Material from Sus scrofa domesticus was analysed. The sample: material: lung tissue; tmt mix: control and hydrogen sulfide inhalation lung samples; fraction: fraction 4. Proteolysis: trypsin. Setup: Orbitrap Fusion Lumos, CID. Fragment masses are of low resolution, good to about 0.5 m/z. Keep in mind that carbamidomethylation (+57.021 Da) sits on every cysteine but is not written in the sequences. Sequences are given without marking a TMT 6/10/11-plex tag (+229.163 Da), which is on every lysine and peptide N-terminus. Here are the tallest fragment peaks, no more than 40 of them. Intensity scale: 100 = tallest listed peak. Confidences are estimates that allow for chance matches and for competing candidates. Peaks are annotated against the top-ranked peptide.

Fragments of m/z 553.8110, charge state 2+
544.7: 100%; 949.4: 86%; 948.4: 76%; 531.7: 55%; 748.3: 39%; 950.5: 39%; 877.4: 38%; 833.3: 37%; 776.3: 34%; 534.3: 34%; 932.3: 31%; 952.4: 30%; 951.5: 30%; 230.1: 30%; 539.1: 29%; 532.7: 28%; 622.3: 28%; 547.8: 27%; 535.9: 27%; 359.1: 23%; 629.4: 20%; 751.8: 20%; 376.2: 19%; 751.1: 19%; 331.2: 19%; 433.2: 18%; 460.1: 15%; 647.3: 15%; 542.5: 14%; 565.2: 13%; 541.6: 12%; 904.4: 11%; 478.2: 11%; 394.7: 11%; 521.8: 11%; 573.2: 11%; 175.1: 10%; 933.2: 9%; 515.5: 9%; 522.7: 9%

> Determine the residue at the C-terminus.
Arginine (R).

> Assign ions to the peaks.
mz,ion
175.1,y1
629.4,y6
776.3,y7
331.2,b1
478.2,b2
565.2,b3
622.3,b4
833.3,b6
932.3,b7
904.4,a7
544.7,p-H2O(2+)
933.2,b7 13C

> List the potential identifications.
TFSGPNVR 99%

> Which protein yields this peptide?
Collagen alpha-5(VI) chain (COL6A5, A0A8D1H7U8), residues 1851 to 1858; the same sequence is also encoded elsewhere (other genes: 5).

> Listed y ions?
y1, y6 and y7.

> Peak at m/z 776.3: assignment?
The ion at m/z 776.3 is y7, corresponding to the last 7 residues (FSGPNVR), charge 1+.

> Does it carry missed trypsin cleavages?
None present.